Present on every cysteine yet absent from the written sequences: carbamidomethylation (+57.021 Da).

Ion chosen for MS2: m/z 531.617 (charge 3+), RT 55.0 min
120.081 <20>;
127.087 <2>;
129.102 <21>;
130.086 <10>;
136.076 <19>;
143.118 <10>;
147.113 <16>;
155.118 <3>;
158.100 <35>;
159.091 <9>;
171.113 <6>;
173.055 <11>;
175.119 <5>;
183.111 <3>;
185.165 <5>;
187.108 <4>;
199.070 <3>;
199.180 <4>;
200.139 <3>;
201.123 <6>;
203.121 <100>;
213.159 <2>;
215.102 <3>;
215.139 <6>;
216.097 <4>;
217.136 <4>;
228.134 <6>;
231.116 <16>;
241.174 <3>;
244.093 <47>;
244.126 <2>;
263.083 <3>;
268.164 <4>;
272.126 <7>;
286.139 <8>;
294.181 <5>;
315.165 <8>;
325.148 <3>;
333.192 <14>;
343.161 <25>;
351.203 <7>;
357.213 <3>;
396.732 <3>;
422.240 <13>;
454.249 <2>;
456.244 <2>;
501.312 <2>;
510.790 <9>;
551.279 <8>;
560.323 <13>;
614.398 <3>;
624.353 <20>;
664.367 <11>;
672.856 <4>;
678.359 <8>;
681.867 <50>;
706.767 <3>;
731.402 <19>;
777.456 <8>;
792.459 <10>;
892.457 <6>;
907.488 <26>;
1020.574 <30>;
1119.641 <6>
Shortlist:
- MVDGAVLDKLEAGFK: very strong
PTMs: none
Elemental formula: C71H117N17O22S
Theoretical neutral mass: 1591.8280 Da
Explained intensity: 77%
Protein: arginine kinase (PSYICH_LOCUS4145, A0A9P0CNS8)
Species: Psylliodes chrysocephalus
Annotation: {"immonium F": 120.081, "y1-H2O": 129.102, "y1-NH3": 130.086, "AV-CO internal": 143.118, "y1": 147.113, "AV internal": 171.113, "DG internal": 173.055, "VL-CO internal": 185.165, "VD-CO internal": 187.108, "a2": 203.121, "VL internal": 213.159, "VD internal": 215.102, "GAV internal": 228.134, "b2": 231.116, "DGA internal": 244.093, "VDG internal": 272.126, "y2": 294.181, "y3-H2O": 333.192, "VDGA internal": 343.161, "y3": 351.203, "LDK internal": 357.213, "y7²⁺": 396.732, "y4": 422.240, "y8²⁺": 454.249, "y9²⁺": 510.790, "y5": 551.279, "y10²⁺": 560.323, "y12²⁺": 624.353, "y6": 664.367, "y13-H2O²⁺": 672.856, "y13²⁺": 681.867, "y14²⁺": 731.402, "y7": 792.459, "y8": 907.488, "y9": 1020.574, "y10": 1119.641}

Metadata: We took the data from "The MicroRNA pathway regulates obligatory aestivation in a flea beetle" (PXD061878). The biological source of the sample is Psylliodes chrysocephalus. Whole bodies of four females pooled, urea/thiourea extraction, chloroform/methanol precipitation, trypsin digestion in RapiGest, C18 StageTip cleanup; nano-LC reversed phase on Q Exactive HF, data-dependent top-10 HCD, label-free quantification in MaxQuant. Conditions of this sample: material: whole body, adult females (pool of 4). Proteins were cut into peptides with trypsin. Fragmentation by HCD.